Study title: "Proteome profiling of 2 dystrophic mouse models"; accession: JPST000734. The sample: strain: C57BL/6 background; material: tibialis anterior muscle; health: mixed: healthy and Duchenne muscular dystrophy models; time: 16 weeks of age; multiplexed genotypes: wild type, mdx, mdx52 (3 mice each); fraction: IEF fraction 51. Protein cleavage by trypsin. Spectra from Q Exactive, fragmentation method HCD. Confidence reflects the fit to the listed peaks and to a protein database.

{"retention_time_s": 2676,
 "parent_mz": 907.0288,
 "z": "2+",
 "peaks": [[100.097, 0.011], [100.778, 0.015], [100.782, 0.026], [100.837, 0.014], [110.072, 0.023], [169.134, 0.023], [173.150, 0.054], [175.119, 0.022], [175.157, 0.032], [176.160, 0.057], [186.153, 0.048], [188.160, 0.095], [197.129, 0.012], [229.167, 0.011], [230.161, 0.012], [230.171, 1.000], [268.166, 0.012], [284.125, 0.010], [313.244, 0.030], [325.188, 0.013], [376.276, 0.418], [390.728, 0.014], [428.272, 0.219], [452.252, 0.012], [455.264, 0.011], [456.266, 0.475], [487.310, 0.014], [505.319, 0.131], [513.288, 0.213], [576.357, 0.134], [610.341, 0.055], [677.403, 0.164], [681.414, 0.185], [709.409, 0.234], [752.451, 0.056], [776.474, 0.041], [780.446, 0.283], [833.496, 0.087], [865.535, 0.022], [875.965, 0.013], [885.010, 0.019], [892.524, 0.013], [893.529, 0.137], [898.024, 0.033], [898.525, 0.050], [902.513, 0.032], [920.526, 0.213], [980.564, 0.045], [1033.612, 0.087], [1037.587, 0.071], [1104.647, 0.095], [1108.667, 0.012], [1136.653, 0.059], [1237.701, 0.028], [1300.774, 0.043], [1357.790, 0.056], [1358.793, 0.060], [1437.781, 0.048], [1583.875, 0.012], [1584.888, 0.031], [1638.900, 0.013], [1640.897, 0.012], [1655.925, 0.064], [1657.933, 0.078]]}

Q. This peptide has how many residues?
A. It contains 14 residues.

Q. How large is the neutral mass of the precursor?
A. Applying (m/z − 1.00728) × 2 yields 1812.043 Da.

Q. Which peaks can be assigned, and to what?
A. y1 (376.276), y2 (505.319), y3 (576.357), y4 (677.403), y5 (776.474), y6 (833.496), y7 (920.526), y8 (1033.612), y9 (1104.647), y11 (1300.774), y12 (1357.790), b2 (456.266), b3 (513.288), b4 (610.341), b5 (709.409), b6 (780.446), b7 (893.529), b8 (980.564), b9 (1037.587), b10 (1136.653), b11 (1237.701), b13 (1437.781), y2-H2O (487.310), y7-H2O (902.513), y7-NH3++ (452.252), a2 (428.272), a5 (681.414), a6 (752.451), a7 (865.535), parent-H2O++ (898.024), int PV-CO (169.134), int PV (197.129), int PVA (268.166), int EGP (284.125), int GPVA (325.188), whole tag (230.171), parent-H2O++ isotope (898.525), y12 isotope (1358.793)

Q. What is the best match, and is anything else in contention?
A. [+229.1629]-PEGPVAISGVTAEK[+229.1629]
Confidence in the match: confident, 99%

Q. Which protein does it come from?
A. Titin (Ttn, A2ASS6), residues 24429 to 24442.

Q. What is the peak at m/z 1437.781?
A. The signal at m/z 1437.781 is annotated b13: the first 13 residues (PEGPVAISGVTAE), charge 1+.

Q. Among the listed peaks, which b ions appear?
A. b2, b3, b4, b5, b6, b7, b8, b9, b10, b11 and b13.